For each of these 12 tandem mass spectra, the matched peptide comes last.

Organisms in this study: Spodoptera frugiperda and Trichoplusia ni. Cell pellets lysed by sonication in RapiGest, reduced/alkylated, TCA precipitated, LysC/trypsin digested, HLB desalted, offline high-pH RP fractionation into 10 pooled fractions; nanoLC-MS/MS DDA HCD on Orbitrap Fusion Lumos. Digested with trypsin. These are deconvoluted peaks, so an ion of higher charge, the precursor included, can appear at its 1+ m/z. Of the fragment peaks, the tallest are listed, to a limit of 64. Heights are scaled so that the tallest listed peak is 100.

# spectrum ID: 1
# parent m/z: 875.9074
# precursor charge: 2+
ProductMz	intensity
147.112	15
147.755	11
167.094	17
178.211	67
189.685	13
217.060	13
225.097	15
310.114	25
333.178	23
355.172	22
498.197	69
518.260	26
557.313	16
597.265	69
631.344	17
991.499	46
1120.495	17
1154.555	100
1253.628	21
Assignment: TSGHDVYTC(cam)VINAGEK (highly likely)
Bond coverage: 7 of 15 | Protein's organism: Trichoplusia ni | Residues the ladder does not order: T1-D5, T8-V10, N12-A13, G14-E15
Assigned peaks: y10 at 1154.555; b6 at 597.265; b5 at 498.197; y9 at 991.499; y5 at 518.260; internal GHD at 310.114; y3 at 333.178; y11 at 1253.628; y6 at 631.344; y1 at 147.112

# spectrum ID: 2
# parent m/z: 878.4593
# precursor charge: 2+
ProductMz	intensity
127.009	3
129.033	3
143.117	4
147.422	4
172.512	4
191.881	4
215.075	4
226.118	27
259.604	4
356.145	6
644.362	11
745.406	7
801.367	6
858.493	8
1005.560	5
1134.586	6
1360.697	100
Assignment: VAPQPEEFLTPVIC(cam)R (highly likely)
Bond coverage: 5 of 14 | Protein's organism: Trichoplusia ni | Residues the ladder does not order: V1-Q4, P5-E7, P11-R15
Assigned peaks: y11 at 1360.697; internal PQ at 226.118; y5 at 644.362; y7 at 858.493; y6 at 745.406; internal PEE at 356.145; y8 at 1005.560; a2 at 143.117

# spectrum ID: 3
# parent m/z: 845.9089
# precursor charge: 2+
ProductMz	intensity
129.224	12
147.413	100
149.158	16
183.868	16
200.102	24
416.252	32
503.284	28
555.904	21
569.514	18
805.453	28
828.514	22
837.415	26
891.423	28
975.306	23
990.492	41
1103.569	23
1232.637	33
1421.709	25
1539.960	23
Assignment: QAAGMEIVMQESPTAK (highly likely)
Bond coverage: 7 of 15 | Protein's organism: Trichoplusia ni | Residues the ladder does not order: Q1-A2, A3-M5, M9-E11, P13-K16
Assigned peaks: y9 at 990.492; y11 at 1232.637; y4 at 416.252; y5 at 503.284; y8 at 891.423; b2 at 200.102; y10 at 1103.569

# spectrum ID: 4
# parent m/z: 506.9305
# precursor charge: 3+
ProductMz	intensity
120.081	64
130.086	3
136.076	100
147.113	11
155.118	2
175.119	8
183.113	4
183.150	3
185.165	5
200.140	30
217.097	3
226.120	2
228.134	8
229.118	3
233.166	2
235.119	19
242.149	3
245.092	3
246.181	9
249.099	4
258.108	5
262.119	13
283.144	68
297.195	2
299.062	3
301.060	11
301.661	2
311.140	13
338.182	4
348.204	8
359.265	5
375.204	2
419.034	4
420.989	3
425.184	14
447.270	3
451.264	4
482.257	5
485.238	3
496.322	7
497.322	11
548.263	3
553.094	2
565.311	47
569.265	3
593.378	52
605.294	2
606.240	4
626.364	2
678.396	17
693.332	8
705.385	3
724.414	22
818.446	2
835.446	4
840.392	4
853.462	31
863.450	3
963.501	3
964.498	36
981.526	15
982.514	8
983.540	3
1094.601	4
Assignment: YFNLQEMPHIVK (almost certain)
Bond coverage: 10 of 11 | Protein's organism: Trichoplusia ni | Residues the ladder does not order: Y1-F2
Assigned peaks: Imm-Y at 136.076; a2 at 283.144; Imm-F at 120.081; y5 at 593.378; y8-17 at 964.498; y7 at 853.462; internal NL-28 at 200.140; y6 at 724.414; internal PH at 235.119; y8 at 981.526; b3 at 425.184; internal FN at 262.119; b2 at 311.140; y1 at 147.113; y2 at 246.181; internal NL at 228.134; internal PHI at 348.204; y4 at 496.322; y3 at 359.265; internal QE at 258.108; y8-18(2+) at 482.257; y9 at 1094.601; y7-18 at 835.446; y1-17 at 130.086; y8-18 at 963.501; internal LQ at 242.149; internal NLQE at 485.238; internal PHIV at 447.270; internal FNL at 375.204; y5(2+) at 297.195

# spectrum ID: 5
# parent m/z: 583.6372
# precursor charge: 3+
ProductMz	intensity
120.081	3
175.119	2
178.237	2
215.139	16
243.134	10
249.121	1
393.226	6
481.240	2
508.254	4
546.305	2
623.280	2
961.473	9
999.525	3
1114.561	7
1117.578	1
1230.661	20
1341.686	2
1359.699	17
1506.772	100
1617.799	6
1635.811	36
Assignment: LEFELRPGALDDFAR (almost certain)
Bond coverage: 10 of 14 | Protein's organism: Trichoplusia ni | Residues the ladder does not order: P7-L10, F13-A14
Assigned peaks: y13 at 1506.772; y14 at 1635.811; y11 at 1230.661; y12 at 1359.699; a2 at 215.139; b2 at 243.134; y9 at 961.473; y3 at 393.226; y14-18 at 1617.799; y4 at 508.254; Imm-F at 120.081; y1 at 175.119; internal FELR at 546.305; y5 at 623.280; y9(2+) at 481.240; y12-18 at 1341.686; y10 at 1117.578

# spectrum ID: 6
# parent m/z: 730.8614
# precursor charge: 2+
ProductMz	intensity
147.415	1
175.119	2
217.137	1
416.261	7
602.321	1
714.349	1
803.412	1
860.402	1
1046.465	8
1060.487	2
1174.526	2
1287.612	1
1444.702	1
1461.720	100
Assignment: MLREEAEADGALR (highly likely)
Bond coverage: 4 of 12 | Protein's organism: Trichoplusia ni | Residues the ladder does not order: M1-R3, E4-E7, A8-D9, G10-L12
Assigned peaks: y4 at 416.261; y1 at 175.119; y10 at 1060.487; a2 at 217.137; y7-17 at 714.349; y6 at 602.321

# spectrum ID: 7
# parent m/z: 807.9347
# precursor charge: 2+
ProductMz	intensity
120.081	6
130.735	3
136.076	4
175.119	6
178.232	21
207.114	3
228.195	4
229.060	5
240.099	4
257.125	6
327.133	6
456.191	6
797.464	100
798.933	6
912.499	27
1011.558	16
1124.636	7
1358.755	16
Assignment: QQSFLVDPAGQGLVR (highly likely)
Bond coverage: 6 of 14 | Protein's organism: Trichoplusia ni | Residues the ladder does not order: S3-F4, P8-V14
Assigned peaks: y8 at 797.464; y9 at 912.499; y10 at 1011.558; y13 at 1358.755; y11 at 1124.636; prec-18(2+) at 798.933; b2 at 257.125; b3-17 at 327.133; y1 at 175.119; Imm-F at 120.081; b2-17 at 240.099

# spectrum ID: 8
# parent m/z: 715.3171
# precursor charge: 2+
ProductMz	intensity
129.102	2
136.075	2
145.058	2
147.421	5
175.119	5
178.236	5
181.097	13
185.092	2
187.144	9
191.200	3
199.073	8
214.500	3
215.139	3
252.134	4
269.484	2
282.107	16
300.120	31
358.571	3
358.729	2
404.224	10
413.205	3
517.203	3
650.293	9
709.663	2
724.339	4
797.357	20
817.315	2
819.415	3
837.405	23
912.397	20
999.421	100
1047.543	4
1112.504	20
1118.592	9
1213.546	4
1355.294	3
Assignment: DTTISDFMDQTR (almost certain)
Bond coverage: 7 of 11 | Protein's organism: Trichoplusia ni | Residues the ladder does not order: D1-T2, S5-D6, M8-D9, Q10-T11
Assigned peaks: y8 at 999.421; b3-18 at 300.120; y6 at 797.357; y9 at 1112.504; y3 at 404.224; internal TI-28 at 187.144; y5 at 650.293; b2-18 at 199.073; y1 at 175.119; y10 at 1213.546; internal TI at 215.139; b4-18 at 413.205

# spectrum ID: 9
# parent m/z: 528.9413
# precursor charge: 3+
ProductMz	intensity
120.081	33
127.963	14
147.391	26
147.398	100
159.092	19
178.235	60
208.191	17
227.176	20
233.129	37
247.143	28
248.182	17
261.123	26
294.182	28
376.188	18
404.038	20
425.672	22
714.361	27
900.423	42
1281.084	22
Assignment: VFVEPIGEWSFFK (highly likely)
Bond coverage: 4 of 12 | Protein's organism: Trichoplusia ni | Residues the ladder does not order: V1-F2, V3-I6, G7-E8, W9-F11, F12-K13
Assigned peaks: y7 at 900.423; Imm-F at 120.081; y2 at 294.182; b2 at 247.143; y5 at 714.361; Imm-W at 159.092; internal FVE at 376.188

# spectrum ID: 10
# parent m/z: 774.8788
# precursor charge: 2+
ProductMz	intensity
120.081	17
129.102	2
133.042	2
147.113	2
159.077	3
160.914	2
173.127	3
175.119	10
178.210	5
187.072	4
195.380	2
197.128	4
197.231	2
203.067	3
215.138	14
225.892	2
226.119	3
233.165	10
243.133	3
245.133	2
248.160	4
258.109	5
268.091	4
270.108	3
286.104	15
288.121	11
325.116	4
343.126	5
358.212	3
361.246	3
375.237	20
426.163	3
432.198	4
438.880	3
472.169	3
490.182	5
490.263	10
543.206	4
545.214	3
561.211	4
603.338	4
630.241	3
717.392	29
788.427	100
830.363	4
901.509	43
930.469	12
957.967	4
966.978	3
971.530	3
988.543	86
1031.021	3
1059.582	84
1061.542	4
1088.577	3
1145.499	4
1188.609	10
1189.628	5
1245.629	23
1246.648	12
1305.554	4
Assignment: DSTGEASIANLDSLR (almost certain)
Bond coverage: 12 of 14 | Protein's organism: Trichoplusia ni | Residues the ladder does not order: D1-S2, S13-L14
Assigned peaks: y7 at 788.427; y9 at 988.543; y10 at 1059.582; y8 at 901.509; y6 at 717.392; y12 at 1245.629; y3 at 375.237; b3-18 at 286.104; internal TGE at 288.121; y1 at 175.119; y11 at 1188.609; y4 at 490.263; b4-18 at 343.126; internal GEA at 258.109; b5 at 490.182; y5 at 603.338; internal GE at 187.072; b6-18 at 543.206; b6 at 561.211; y3-17 at 358.212; internal TG at 159.077; b5-18 at 472.169; b7-18 at 630.241; b2 at 203.067; y9-17 at 971.530; internal TGE-18 at 270.108

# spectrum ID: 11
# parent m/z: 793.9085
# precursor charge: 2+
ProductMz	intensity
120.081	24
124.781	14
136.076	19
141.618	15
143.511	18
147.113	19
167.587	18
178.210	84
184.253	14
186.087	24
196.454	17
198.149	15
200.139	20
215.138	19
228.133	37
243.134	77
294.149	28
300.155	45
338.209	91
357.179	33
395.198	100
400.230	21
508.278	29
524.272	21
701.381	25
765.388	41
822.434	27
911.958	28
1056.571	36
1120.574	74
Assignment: (pyro)-QILEGANLEQITM(ox)K (almost certain)
Bond coverage: 8 of 13 | Residues the ladder does not order: Q1-L3, A6-L8, E9-Q10
Assigned peaks: y3 at 395.198; b3 at 338.209; internal LE at 243.134; y10 at 1120.574; internal LEG at 300.155; y6 at 765.388; internal NL at 228.133; y10-64 at 1056.571; internal NLE at 357.179; y4 at 508.278; y2 at 294.149; b8 at 822.434; y6-64 at 701.381; internal AN at 186.087; b5 at 524.272; internal NL-28 at 200.139; internal IT at 215.138; y1 at 147.113

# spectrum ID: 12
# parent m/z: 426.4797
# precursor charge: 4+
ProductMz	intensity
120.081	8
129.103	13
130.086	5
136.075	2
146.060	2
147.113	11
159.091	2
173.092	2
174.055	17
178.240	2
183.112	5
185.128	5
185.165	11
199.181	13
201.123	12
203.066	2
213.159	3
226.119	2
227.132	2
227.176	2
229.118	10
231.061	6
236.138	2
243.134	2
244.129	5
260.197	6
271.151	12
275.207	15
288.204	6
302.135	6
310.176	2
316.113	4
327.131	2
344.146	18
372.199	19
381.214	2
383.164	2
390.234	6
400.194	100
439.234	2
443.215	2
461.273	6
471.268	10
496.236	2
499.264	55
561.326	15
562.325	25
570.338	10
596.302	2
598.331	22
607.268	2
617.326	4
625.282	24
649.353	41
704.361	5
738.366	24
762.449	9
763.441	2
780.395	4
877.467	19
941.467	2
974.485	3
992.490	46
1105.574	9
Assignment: RNEVVLDDLSTADKK (almost certain)
Bond coverage: 13 of 14 | Residues the ladder does not order: R1-N2
Assigned peaks: b3 at 400.194; b4 at 499.264; y9 at 992.490; y6 at 649.353; y5 at 562.325; b5 at 598.331; a3 at 372.199; y8 at 877.467; internal LDD at 344.146; y2 at 275.207; y1-18 at 129.103; internal LS at 201.123; b2 at 271.151; internal VL-28 at 185.165; y1 at 147.113; a4 at 471.268; internal EV at 229.118; a5 at 570.338; y10 at 1105.574; internal DD at 231.061; y3 at 390.234; y4 at 461.273; y1-17 at 130.086; internal DK at 244.129; internal LS-18 at 183.112; y9-18 at 974.485; internal VL at 213.159; b3-17 at 383.164; internal DD-28 at 203.066; y8(2+) at 439.234; internal VLDD at 443.215; internal TA at 173.092; b8 at 941.467